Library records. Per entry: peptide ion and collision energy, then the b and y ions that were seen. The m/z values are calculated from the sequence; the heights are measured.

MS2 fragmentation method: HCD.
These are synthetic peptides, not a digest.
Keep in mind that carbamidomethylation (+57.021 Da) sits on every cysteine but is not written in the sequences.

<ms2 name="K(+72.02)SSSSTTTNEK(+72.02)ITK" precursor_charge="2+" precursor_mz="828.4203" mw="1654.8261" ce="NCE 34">
<ions>
<peak peak_mz="147.113" abundance="464" label="y1+"/>
<peak peak_mz="248.160" abundance="236" label="y2+"/>
<peak peak_mz="288.155" abundance="999" label="b2+"/>
<peak peak_mz="375.187" abundance="439" label="b3+"/>
<peak peak_mz="561.361" abundance="282" label="y4+"/>
<peak peak_mz="690.403" abundance="190" label="y5+"/>
<peak peak_mz="804.446" abundance="242" label="y6+"/>
<peak peak_mz="1006.542" abundance="200" label="y8+"/>
<peak peak_mz="1107.589" abundance="263" label="y9+"/>
<peak peak_mz="1194.621" abundance="231" label="y10+"/>
<peak peak_mz="1368.685" abundance="543" label="y12+"/>
<peak peak_mz="1455.717" abundance="241" label="y13+"/>
</ions>
</ms2>

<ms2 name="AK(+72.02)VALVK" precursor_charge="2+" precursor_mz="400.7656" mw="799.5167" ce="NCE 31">
<ions>
<peak peak_mz="147.113" abundance="999" label="y1+"/>
<peak peak_mz="246.181" abundance="259" label="y2+"/>
<peak peak_mz="272.160" abundance="376" label="b2+"/>
<peak peak_mz="359.265" abundance="87" label="y3+"/>
<peak peak_mz="365.247" abundance="221" label="y6++"/>
<peak peak_mz="371.229" abundance="207" label="b3+"/>
<peak peak_mz="430.302" abundance="185" label="y4+"/>
<peak peak_mz="442.266" abundance="117" label="b4+"/>
<peak peak_mz="529.371" abundance="559" label="y5+"/>
<peak peak_mz="555.350" abundance="56" label="b5+"/>
<peak peak_mz="654.419" abundance="12" label="b6+"/>
<peak peak_mz="729.487" abundance="115" label="y6+"/>
</ions>
</ms2>

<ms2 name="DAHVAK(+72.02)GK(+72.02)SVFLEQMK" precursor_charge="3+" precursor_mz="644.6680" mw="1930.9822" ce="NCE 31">
<ions>
<peak peak_mz="147.113" abundance="279" label="y1+"/>
<peak peak_mz="187.071" abundance="40" label="b2+"/>
<peak peak_mz="268.131" abundance="4" label="y4++"/>
<peak peak_mz="278.153" abundance="312" label="y2+"/>
<peak peak_mz="324.130" abundance="482" label="b3+"/>
<peak peak_mz="324.673" abundance="16" label="y5++"/>
<peak peak_mz="347.680" abundance="42" label="b6++"/>
<peak peak_mz="398.207" abundance="157" label="y6++"/>
<peak peak_mz="406.212" abundance="129" label="y3+"/>
<peak peak_mz="423.199" abundance="290" label="b4+"/>
<peak peak_mz="476.248" abundance="157" label="b8++"/>
<peak peak_mz="494.236" abundance="382" label="b5+"/>
<peak peak_mz="519.764" abundance="153" label="b9++"/>
<peak peak_mz="535.254" abundance="443" label="y4+"/>
<peak peak_mz="569.299" abundance="32" label="b10++"/>
<peak peak_mz="591.315" abundance="13" label="y9++"/>
<peak peak_mz="642.833" abundance="6" label="b11++"/>
<peak peak_mz="648.339" abundance="484" label="y5+"/>
<peak peak_mz="694.352" abundance="425" label="b6+"/>
<peak peak_mz="699.375" abundance="58" label="b12++"/>
<peak peak_mz="719.884" abundance="26" label="y11++"/>
<peak peak_mz="751.373" abundance="217" label="b7+"/>
<peak peak_mz="755.403" abundance="8" label="y12++"/>
<peak peak_mz="795.407" abundance="999" label="y6+"/>
<peak peak_mz="894.475" abundance="197" label="y7+"/>
<peak peak_mz="951.489" abundance="223" label="b8+"/>
<peak peak_mz="981.507" abundance="484" label="y8+"/>
<peak peak_mz="1038.521" abundance="171" label="b9+"/>
<peak peak_mz="1137.590" abundance="7" label="b10+"/>
<peak peak_mz="1181.623" abundance="43" label="y9+"/>
<peak peak_mz="1238.645" abundance="3" label="y10+"/>
<peak peak_mz="1284.658" abundance="67" label="b11+"/>
</ions>
</ms2>

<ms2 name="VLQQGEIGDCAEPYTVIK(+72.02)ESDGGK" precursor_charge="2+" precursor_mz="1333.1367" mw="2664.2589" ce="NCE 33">
<ions>
<peak peak_mz="213.160" abundance="119" label="b2+"/>
<peak peak_mz="261.156" abundance="286" label="y3+"/>
<peak peak_mz="341.218" abundance="184" label="b3+"/>
<peak peak_mz="376.183" abundance="149" label="y4+"/>
<peak peak_mz="463.215" abundance="371" label="y5+"/>
<peak peak_mz="526.298" abundance="54" label="b5+"/>
<peak peak_mz="592.257" abundance="415" label="y6+"/>
<peak peak_mz="655.341" abundance="195" label="b6+"/>
<peak peak_mz="768.425" abundance="91" label="b7+"/>
<peak peak_mz="792.373" abundance="753" label="y7+"/>
<peak peak_mz="905.457" abundance="652" label="y8+"/>
<peak peak_mz="1004.526" abundance="196" label="y9+"/>
<peak peak_mz="1105.573" abundance="249" label="y10+"/>
<peak peak_mz="1365.690" abundance="999" label="y12+"/>
<peak peak_mz="1494.732" abundance="127" label="y13+"/>
<peak peak_mz="1565.769" abundance="103" label="y14+"/>
<peak peak_mz="1897.848" abundance="57" label="y17+"/>
</ions>
</ms2>

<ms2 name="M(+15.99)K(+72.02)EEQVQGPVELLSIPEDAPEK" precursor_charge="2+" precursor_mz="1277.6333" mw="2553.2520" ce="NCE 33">
<ions>
<peak peak_mz="147.113" abundance="50" label="y1+"/>
<peak peak_mz="348.159" abundance="282" label="b2+"/>
<peak peak_mz="373.208" abundance="401" label="y3+"/>
<peak peak_mz="444.245" abundance="116" label="y4+"/>
<peak peak_mz="477.201" abundance="199" label="b3+"/>
<peak peak_mz="734.303" abundance="141" label="b5+"/>
<peak peak_mz="785.368" abundance="999" label="y7+"/>
<peak peak_mz="833.371" abundance="107" label="b6+"/>
<peak peak_mz="898.452" abundance="83" label="y8+"/>
<peak peak_mz="985.484" abundance="130" label="y9+"/>
<peak peak_mz="1098.568" abundance="90" label="y10+"/>
<peak peak_mz="1593.837" abundance="68" label="y15+"/>
</ions>
</ms2>

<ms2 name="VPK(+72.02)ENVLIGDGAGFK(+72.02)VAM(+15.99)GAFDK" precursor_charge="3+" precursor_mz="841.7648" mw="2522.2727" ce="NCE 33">
<ions>
<peak peak_mz="147.113" abundance="999" label="y1+"/>
<peak peak_mz="197.128" abundance="211" label="b2+"/>
<peak peak_mz="262.140" abundance="432" label="y2+"/>
<peak peak_mz="397.245" abundance="133" label="b3+"/>
<peak peak_mz="409.208" abundance="470" label="y3+"/>
<peak peak_mz="426.745" abundance="223" label="b7++"/>
<peak peak_mz="537.267" abundance="372" label="y5+"/>
<peak peak_mz="640.330" abundance="472" label="b5+"/>
<peak peak_mz="684.302" abundance="358" label="y6+"/>
<peak peak_mz="739.398" abundance="667" label="b6+"/>
<peak peak_mz="755.339" abundance="458" label="y7+"/>
<peak peak_mz="852.483" abundance="640" label="b7+"/>
<peak peak_mz="854.408" abundance="624" label="y8+"/>
<peak peak_mz="965.567" abundance="217" label="b8+"/>
<peak peak_mz="1054.524" abundance="357" label="y9+"/>
<peak peak_mz="1258.614" abundance="261" label="y11+"/>
<peak peak_mz="1322.695" abundance="194" label="b13+"/>
</ions>
</ms2>